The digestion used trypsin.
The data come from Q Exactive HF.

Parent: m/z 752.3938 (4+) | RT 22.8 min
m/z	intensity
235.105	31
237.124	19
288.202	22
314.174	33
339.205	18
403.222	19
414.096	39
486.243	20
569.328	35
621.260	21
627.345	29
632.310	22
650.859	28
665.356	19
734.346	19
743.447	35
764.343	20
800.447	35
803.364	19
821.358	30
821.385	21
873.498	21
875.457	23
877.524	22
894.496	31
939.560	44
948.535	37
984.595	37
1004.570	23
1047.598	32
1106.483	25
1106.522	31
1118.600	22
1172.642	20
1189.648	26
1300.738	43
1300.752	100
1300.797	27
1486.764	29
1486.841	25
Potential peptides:
1) IATAEYDGLGDISTLADPGVVAHLIETHK	0.90
Mass error: +3.8 ppm; Explained intensity: 33%; Cleavages seen: 9 of 28; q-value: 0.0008; Residues whose order the peaks leave open: I1-D7, L9-D11, S13-T14, L15-D17, P18-V20, A22-L24, I25-K29
Peak labels: y5++ at 314.174 | b4-H2O at 339.205 | y5 at 627.345 | y12++ at 650.859 | b7 at 764.343 | y15++ at 800.447 | b8-H2O at 803.364 | b8 at 821.358 | y17++ at 894.496 | y8 at 948.535 | y9 at 1047.598 | b11 at 1106.483 | y12 at 1300.738